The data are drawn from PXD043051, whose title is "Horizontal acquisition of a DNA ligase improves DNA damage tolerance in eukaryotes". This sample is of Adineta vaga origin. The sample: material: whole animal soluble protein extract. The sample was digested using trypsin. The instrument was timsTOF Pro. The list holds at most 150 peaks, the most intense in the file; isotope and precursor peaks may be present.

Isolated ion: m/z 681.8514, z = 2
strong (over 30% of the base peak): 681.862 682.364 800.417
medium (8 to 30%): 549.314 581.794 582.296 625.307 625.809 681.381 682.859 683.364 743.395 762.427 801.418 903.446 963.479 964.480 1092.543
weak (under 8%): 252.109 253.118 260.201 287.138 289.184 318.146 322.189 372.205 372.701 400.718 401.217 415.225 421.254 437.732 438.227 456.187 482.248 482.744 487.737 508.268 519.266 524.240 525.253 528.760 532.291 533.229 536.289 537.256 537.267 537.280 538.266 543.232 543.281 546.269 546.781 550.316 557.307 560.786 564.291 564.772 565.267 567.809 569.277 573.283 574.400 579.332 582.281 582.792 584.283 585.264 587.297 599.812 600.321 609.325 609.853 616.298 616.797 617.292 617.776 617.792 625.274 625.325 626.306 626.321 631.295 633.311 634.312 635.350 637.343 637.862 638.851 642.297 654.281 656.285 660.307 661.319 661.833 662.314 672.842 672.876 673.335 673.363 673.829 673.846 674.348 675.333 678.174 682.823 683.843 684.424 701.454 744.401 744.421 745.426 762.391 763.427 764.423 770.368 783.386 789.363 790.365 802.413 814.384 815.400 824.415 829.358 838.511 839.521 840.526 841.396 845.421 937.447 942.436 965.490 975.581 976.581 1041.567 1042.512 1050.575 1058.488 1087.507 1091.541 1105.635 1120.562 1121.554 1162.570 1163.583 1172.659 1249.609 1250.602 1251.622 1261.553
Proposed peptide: ISAQYGH[Carbamidomethyl]QVFR
P(correct): 0.90
Other contenders: none in contention
Modifications: carbamidomethylation on H7
Molecular formula: C61H91N19O17
Calculated mass: 1361.6840 Da
Intensity explained: 30%
Cleavages seen: 9 of 10
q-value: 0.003
Measured neutral mass: 1361.688 Da
Peak annotations: 322.189 = y2 | 372.205 = y5^2 | 400.718 = y6^2 | 421.254 = y3 | 482.248 = y7^2 | 532.291 = y4-17 | 543.232 = QYGH[Carbamidomethyl] internal | 546.269 = y8^2 | 549.314 = y4 | 550.316 = y4 M+1 | 573.283 = y9-17^2 | 581.794 = y9^2 | 582.296 = y9^2 M+1 | 582.792 = y9^2 M+2 | 616.298 = y10-18^2 | 616.797 = y10-17^2 | 625.307 = y10^2 | 625.809 = y10^2 M+1 | 626.306 = y10^2 M+2 | 672.842 = prec-18^2 | 673.335 = prec-17^2 | 743.395 = y5 | 744.401 = y5 M+1 | 783.386 = y6-17 | 800.417 = y6 | 801.418 = y6 M+1 | 814.384 = b7 | 942.436 = b8 | 963.479 = y7 | 964.480 = y7 M+1 | 965.490 = y7 M+2 | 1091.541 = y8 | 1162.570 = y9 | 1163.583 = y9 M+1 | 1249.609 = y10 | 1250.602 = y10 M+1